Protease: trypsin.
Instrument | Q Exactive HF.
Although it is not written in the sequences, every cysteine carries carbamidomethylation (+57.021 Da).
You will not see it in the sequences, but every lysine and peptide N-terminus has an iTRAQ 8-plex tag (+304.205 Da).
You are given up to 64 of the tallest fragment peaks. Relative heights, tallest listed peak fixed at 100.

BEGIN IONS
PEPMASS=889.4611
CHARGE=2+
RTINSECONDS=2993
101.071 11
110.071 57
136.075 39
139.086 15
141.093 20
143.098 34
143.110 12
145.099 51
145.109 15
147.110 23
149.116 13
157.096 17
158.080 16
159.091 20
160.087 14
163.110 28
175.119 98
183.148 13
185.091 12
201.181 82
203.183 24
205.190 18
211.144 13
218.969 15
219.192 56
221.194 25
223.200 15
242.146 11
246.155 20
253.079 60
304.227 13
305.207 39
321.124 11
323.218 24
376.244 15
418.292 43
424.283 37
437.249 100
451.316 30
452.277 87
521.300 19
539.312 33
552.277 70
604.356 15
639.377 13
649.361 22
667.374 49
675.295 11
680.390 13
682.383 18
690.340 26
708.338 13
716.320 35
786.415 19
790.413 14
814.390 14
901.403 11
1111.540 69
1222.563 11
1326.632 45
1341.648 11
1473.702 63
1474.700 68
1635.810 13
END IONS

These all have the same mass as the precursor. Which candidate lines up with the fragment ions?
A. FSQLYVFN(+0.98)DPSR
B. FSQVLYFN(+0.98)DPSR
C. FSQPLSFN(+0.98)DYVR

C, namely FSQPLSFN(+0.98)DYVR. Count the b and y ions that match: 6 for A, 6 for B and 9 for C.

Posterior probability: 98%
Identified fragments: 101.071 immonium Q, 136.075 immonium Y, 175.119 y1, 424.283 a1, 437.249 y3, 452.277 b1, 521.300 b2-H2O, 539.312 b2, 552.277 y4, 639.377 a3, 649.361 b3-H2O, 667.374 b3, 675.295 int(PLSFN(+0.98)D), 901.403 y7, 1111.540 y9, 1222.563 y10-NH3, 1326.632 y11